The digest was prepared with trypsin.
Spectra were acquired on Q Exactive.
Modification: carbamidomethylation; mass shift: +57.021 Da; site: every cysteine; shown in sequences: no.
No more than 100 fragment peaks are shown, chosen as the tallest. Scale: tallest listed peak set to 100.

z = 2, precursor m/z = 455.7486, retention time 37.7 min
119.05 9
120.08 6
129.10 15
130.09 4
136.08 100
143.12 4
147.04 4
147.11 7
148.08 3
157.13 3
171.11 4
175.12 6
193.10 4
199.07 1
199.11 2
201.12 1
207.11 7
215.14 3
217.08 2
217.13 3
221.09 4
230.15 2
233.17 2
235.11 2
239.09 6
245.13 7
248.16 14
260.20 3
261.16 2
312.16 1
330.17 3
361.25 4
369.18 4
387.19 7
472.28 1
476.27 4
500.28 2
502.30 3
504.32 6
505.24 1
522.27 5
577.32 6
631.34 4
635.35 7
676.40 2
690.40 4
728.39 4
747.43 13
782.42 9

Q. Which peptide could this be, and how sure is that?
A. YGLTDITK
Confidence in the match: 99%

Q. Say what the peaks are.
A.
- y1, 147.11
- y2, 248.16
- y3, 361.25
- y4, 476.27
- y5, 577.32
- y6, 690.40
- y7, 747.43
- b2, 221.09
- y1-H2O, 129.10
- y1-NH3, 130.09
- y2-H2O, 230.15
- a2, 193.10
- GL-CO internal, 143.12
- GL internal, 171.11
- TD-H2O internal, 199.07
- LT internal, 215.14
- TD internal, 217.08
- LTD-H2O internal, 312.16
- LTD internal, 330.17
- GLTD internal, 387.19
- imm. Y, 136.08

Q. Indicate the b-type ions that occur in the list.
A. b2.

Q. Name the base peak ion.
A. The ion observed at m/z 136.08 is imm. Y. It represents the immonium ion of tyrosine.

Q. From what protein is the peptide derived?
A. Uncharacterized protein (TPE_2137, S6A4P2, Treponema pedis), residues 124 to 131.

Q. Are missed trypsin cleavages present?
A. Zero missed sites.